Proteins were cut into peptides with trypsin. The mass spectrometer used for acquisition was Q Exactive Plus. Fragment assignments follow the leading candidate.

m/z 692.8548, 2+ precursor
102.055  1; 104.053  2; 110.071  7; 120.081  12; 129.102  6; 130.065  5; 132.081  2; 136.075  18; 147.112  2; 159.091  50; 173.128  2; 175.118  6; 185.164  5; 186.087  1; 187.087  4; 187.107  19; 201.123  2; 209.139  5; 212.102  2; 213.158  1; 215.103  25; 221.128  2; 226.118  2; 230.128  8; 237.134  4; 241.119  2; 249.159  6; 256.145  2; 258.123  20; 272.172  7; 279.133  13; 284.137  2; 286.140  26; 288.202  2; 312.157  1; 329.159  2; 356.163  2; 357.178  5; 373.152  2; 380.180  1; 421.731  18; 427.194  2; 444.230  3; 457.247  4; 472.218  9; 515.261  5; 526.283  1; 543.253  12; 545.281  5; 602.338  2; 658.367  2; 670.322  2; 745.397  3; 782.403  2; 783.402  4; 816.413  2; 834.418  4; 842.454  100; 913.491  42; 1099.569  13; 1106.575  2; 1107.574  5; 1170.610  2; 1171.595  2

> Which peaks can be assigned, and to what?
W immonium	159.091
int SI-CO	173.128
y1	175.118
a2	187.107
int SI	201.123
b2	215.103
int AW-CO	230.128
int AW	258.123
y2	272.172
b3	286.140
int AWA	329.159
y7++	421.731
y8++	457.247
b4	472.218
a5	515.261
b5	543.253
y4	545.281
y5	658.367
y6	745.397
y7	842.454
y8	913.491
y9	1099.569
y10	1170.610

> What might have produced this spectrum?
1. DVAWAPSIC[+57.0215]LPR 99%

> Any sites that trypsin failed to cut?
No site was missed.

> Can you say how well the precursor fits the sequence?
That is an error of -1.3 ppm, since the calculated m/z is 692.8557.

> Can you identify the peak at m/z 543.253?
m/z 543.253 represents b5, namely the first 5 residues (DVAWA), charge 1+.